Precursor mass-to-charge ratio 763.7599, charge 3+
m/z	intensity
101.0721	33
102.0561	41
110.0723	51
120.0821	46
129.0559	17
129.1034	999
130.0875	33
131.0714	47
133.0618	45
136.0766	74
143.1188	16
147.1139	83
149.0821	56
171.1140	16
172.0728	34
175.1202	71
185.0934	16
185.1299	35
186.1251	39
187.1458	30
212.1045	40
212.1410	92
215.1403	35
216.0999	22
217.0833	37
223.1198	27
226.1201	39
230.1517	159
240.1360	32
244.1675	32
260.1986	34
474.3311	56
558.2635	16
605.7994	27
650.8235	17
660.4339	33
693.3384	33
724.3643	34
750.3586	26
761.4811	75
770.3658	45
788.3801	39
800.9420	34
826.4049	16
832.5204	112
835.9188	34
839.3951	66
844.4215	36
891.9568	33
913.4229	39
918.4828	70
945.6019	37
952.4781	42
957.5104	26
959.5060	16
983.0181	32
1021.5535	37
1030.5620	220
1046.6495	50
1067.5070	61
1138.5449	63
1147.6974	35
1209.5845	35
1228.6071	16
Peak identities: {"110.0723": "imm. H", "129.1034": "y1-H2O", "130.0875": "y1-NH3", "136.0766": "imm. Y", "147.1139": "y1", "187.1458": "y3^2", "212.1410": "b2-H2O", "230.1517": "b2", "260.1986": "y2", "474.3311": "y4", "660.4339": "y6", "693.3384": "int PNTKDH", "761.4811": "y7", "832.5204": "y8", "945.6019": "y9", "1021.5535": "y19-H2O^2", "1030.5620": "y19^2", "1046.6495": "y10", "1147.6974": "y11"}
Proposed peptide: TKPNTKDHGYTTLATSVTLLK (very strong, 99%)
Modifications: none; Calculated mass: 2288.2376 Da; Cleavages seen: 11 of 20; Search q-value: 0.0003; Observed mass: 2288.258 Da

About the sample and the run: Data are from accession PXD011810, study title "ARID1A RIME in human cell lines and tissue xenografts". The analysed material came from Homo sapiens. Conditions of this sample: treatment: BRG1 immunoprecipitation; extract: chromatin-bound proteins (RIME); method: Q Exactive HF, data-dependent MS2, label-free. Enzyme: trypsin. Dissociation method: HCD.